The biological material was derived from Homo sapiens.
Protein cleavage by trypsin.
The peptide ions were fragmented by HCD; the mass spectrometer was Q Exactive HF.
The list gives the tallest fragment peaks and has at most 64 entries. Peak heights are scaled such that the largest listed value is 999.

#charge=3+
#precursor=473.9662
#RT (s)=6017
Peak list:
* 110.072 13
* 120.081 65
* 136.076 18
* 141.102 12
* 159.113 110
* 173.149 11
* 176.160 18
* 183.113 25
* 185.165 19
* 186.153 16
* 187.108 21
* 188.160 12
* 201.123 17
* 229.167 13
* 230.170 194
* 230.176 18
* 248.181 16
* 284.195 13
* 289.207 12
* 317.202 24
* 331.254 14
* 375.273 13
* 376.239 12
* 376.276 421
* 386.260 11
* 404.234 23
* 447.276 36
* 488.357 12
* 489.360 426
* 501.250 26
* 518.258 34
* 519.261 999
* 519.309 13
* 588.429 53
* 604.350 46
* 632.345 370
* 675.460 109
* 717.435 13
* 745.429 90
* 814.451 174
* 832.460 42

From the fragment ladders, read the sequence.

Charge 3+ and m/z 473.9662 put the neutral mass of the precursor at 1418.877 Da.

y ions: C-terminus first, starting mass water plus a proton (19.018):
y1 376.276: +357.258 = K(+229.16)
y2 489.360: +113.084 = L/I
y3 588.429: +99.069 = V
y4 675.460: +87.031 = S
Between the last y ion and the whole peptide (MH+): 744.42 = a stretch of undetermined residues

b ions in order from the N-terminus, measured from a proton (1.007):
b1 317.202: +316.195 = S with the terminal +229.16
b2 404.234: +87.032 = S
b3 519.261: +115.027 = D
b4 632.345: +113.084 = L/I
b5 745.429: +113.084 = L/I
b6 832.460: +87.031 = S
MH+ minus water minus the last b ion: 569.41 = a stretch of undetermined residues

The sequence assigned to this spectrum is [TMT6plex]-SSDILSVLK[TMT6plex], and its computed mass is 1418.875 Da. The masses do not tell L from I, so that choice is not read from the ladders.

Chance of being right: 99%
Labelled peaks:
- 159.113: int(SV-CO)
- 183.113: int(LS-H2O)
- 187.108: int(SV)
- 201.123: int(LS)
- 230.170: whole tag
- 289.207: a_1
- 317.202: b_1
- 376.239: a_2
- 376.276: y_1
- 386.260: y_5-NH3++
- 404.234: b_2
- 489.360: y_2
- 501.250: b_3-H2O
- 519.261: b_3
- 588.429: y_3
- 604.350: a_4
- 632.345: b_4
- 675.460: y_4
- 717.435: a_5
- 745.429: b_5
- 814.451: b_6-H2O
- 832.460: b_6